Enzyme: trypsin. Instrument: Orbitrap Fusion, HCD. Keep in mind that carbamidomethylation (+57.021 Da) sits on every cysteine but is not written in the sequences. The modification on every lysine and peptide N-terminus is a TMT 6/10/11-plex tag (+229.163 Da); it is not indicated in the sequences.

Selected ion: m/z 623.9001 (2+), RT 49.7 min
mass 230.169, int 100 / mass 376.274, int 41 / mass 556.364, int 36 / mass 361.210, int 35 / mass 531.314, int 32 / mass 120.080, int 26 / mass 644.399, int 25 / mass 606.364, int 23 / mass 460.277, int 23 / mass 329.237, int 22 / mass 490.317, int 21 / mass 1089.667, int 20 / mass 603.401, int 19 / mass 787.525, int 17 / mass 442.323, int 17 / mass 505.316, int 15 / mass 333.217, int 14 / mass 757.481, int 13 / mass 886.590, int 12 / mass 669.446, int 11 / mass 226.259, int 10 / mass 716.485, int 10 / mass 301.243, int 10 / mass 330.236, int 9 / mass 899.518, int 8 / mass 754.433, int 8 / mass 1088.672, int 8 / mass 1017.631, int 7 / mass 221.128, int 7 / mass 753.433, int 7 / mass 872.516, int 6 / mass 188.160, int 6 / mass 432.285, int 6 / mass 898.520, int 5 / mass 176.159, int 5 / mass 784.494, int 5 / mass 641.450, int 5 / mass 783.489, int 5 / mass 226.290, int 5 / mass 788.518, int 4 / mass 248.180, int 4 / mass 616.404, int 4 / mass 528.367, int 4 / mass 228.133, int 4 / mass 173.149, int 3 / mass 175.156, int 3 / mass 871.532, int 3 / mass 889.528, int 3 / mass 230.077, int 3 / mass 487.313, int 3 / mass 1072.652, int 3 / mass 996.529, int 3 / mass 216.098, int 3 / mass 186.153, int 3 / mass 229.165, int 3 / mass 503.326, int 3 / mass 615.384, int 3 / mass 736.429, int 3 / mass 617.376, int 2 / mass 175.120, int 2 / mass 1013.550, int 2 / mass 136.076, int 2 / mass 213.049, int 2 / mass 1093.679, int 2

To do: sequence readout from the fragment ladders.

Precursor m/z 623.9001, charge 2+, neutral mass 1245.786 Da.

Beginning at water plus a proton (19.018), read the y ions from the C-terminus:
y1 376.274: +357.256 = K(+229.16)
y2 490.317: +114.043 = N
y3 603.401: +113.084 = L/I
y4 716.485: +113.084 = L/I
y5 787.525: +71.040 = A
y6 886.590: +99.065 = V
MH+ minus the last y ion: 360.20 = M with the terminal +229.16

b series, N-terminal end first, starting from the mass of a proton (1.007):
b1 361.210: +360.203 = M with the terminal +229.16
b2 460.277: +99.067 = V
b3 531.314: +71.037 = A
b4 644.399: +113.085 = L/I
b5 757.481: +113.082 = L/I
b6 871.532: +114.051 = N
Step from the last b ion to MH+ less water: 357.25 = K(+229.16)

The peptide comes out as MVALLNK, calculated mass 1245.788 Da. These steps cannot tell L from I.

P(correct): 99%
Annotated peaks: 230.17 tag ion, 376.27 y1+, 361.21 b1+, 531.31 b3+, 644.40 b4+, 460.28 b2+, 490.32 y2+, 603.40 y3+, 787.53 y5+, 333.22 a1+, 757.48 b5+, 886.59 y6+, 716.49 y4+, 432.29 a2+, 616.40 a4+, 871.53 b6+, 615.38 parent-NH3++